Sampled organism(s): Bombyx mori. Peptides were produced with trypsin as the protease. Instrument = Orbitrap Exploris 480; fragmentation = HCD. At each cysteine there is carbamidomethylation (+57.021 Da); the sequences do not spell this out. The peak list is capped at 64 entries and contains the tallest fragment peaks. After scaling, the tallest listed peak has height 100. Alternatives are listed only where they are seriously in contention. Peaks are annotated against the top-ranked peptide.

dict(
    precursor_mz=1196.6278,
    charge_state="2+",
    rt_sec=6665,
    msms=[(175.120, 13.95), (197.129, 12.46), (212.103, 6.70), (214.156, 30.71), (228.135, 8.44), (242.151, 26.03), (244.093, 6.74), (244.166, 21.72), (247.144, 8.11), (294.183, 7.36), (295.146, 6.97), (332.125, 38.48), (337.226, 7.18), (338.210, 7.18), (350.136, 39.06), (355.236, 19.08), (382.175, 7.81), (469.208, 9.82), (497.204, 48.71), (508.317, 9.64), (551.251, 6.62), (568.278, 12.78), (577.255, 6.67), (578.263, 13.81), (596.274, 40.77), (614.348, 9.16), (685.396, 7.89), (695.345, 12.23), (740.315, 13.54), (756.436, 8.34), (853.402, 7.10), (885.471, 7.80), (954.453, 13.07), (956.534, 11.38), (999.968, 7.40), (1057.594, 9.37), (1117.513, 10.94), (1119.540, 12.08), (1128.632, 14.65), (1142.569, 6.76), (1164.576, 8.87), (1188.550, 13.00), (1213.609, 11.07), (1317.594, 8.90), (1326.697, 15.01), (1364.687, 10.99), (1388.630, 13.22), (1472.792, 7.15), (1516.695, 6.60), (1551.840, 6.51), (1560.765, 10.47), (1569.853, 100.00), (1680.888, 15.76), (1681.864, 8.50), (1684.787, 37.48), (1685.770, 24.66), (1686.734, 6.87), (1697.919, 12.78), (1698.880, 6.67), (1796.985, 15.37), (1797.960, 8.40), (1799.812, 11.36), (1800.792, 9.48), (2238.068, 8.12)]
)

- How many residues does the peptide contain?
  Residues: 24.

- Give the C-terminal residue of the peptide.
  K, lysine.

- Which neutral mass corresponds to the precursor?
  Result 2391.241 Da; calc: (m/z − 1.00728) × 2.

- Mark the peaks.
  244.166: y2 +PK, 614.348: y6, 685.396: y7 +A, 756.436: y8 +A, 956.534: y10 +SL, 1057.594: y11 +T, 1128.632: y12 +A, 1472.792: y16, 1569.853: y17 +P, 1697.919: y18 +Q, 1796.985: y19 +V, 350.136: b3 +DSF, 497.204: b4 +F, 596.274: b5 +V, 695.345: b6 +V, 1551.840: y17-H2O, 1680.888: y18-NH3, 332.125: b3-H2O, 578.263: b5-H2O, 469.208: a4, 568.278: a5, 228.135: internal-VQ, 247.144: internal-FV, 295.146: internal-FF, 382.175: internal-SFF

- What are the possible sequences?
  DSFFVVQPGSTVATSLAAGEALPK
Confidence in the match: very high, 99%

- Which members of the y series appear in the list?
  y2, y6, y7, y8, y10, y11, y12, y16, y17, y18 and y19.